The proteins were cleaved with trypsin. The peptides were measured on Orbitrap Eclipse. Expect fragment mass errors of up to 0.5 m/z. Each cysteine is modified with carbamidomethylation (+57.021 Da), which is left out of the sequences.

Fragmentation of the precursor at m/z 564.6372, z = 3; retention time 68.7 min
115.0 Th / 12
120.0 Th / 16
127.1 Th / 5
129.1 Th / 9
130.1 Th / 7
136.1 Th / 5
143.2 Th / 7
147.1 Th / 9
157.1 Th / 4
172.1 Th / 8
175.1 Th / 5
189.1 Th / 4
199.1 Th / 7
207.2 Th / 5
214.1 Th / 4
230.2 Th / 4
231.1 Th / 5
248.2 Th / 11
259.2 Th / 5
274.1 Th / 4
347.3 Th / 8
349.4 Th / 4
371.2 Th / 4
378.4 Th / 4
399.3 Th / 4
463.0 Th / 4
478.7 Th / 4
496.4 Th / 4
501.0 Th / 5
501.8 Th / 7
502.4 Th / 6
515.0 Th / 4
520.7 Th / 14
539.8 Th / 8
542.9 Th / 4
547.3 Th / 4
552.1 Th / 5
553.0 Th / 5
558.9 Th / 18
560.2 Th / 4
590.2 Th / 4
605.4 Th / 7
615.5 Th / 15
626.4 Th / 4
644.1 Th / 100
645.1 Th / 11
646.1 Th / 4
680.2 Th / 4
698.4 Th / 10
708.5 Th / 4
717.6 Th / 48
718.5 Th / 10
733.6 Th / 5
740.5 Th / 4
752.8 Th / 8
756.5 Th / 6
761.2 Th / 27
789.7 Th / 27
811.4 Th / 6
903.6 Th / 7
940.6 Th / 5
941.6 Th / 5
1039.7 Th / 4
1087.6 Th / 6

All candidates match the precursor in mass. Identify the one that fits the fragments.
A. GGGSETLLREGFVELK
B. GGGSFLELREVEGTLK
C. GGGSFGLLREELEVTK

Answer: C

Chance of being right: 99%
Annotated peaks:
115.0 → b2
120.0 → immonium F
129.1 → y1-H2O
147.1 → y1
172.1 → b3
230.2 → y2-H2O
248.2 → y2
259.2 → b4
347.3 → y3
502.4 → y8²⁺
615.5 → y10²⁺
644.1 → y11²⁺
717.6 → y12²⁺
718.5 → y6
761.2 → y13²⁺
789.7 → y14²⁺